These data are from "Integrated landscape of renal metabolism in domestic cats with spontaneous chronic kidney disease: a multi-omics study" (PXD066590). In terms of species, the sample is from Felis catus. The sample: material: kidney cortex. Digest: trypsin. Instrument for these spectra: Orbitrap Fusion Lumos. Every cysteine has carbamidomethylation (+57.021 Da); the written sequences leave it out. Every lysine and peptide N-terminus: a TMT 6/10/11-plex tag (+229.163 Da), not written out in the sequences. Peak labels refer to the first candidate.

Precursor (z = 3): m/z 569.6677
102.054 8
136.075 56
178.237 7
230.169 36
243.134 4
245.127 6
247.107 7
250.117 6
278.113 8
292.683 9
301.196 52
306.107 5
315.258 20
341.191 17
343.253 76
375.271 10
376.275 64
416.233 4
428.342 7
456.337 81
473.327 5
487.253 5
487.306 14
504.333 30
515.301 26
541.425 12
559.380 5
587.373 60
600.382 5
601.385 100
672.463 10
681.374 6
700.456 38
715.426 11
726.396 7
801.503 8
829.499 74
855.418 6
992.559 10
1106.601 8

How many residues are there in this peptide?
Residues: 10.

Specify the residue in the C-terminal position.
K, that is, lysine.

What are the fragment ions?
  376.275 y1
  504.333 y2
  601.385 y3
  301.196 y3^2
  715.426 y4
  343.253 b1
  587.373 b3
  700.456 b4
  829.499 b5
  992.559 b6
  1106.601 b7
  487.306 y2-NH3
  292.683 y3-NH3^2
  315.258 a1
  559.380 a3
  672.463 a4
  801.503 a5
  243.134 internal IE
  245.127 internal PF
  250.117 internal YN-CO
  278.113 internal YN
  487.253 internal PFIE
  102.054 imm(E)
  136.075 imm(Y)
  230.169 tag ion

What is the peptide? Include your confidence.
IPFIEYNPQK
Conf.: very high, 99%

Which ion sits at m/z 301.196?
m/z 301.196: y3^2, the last 3 residues (PQK), charge 2+.